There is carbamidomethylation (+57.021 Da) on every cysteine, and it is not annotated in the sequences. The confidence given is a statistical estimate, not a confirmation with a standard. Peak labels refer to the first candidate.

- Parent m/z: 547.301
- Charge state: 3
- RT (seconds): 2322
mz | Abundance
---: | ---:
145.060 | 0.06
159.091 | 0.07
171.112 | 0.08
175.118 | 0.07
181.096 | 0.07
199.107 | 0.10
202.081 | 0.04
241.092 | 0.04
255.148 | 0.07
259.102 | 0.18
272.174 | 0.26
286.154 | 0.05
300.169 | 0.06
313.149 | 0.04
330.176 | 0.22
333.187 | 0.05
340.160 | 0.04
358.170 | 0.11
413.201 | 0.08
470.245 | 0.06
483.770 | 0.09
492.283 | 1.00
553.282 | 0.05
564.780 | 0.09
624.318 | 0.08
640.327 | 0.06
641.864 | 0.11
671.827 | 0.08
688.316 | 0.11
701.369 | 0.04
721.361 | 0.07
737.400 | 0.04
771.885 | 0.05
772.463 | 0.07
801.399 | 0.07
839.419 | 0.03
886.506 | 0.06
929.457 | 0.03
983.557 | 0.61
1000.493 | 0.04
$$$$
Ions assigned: y1 (175.118), y6 (772.463), y7 (886.506), y8 (983.557), y8++ (492.283), y10++ (641.864), b2 (145.060), b3 (202.081), b4 (259.102), b5 (358.170), y8-NH3++ (483.770), b4-H2O (241.092), b5-H2O (340.160), a5 (330.176), internal-WI-CO (272.174), internal-VW (286.154), internal-WI (300.169), imm(W) (159.091)
Leading candidate: SGGGVWIPNNEILKR
ID confidence: 99%
Formula: C73H118N22O21
Intensity explained: 69%
Bond coverage: 8 of 14
Observed mass: 1638.881 Da
Stretches of unproven order: S1-G2, W6-I7, N10-K14

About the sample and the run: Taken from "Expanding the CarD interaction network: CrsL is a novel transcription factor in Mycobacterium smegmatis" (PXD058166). Sample from Mycolicibacterium smegmatis. The proteins underwent trypsin digestion. MS instrument: Orbitrap Fusion Lumos | fragmentation: HCD.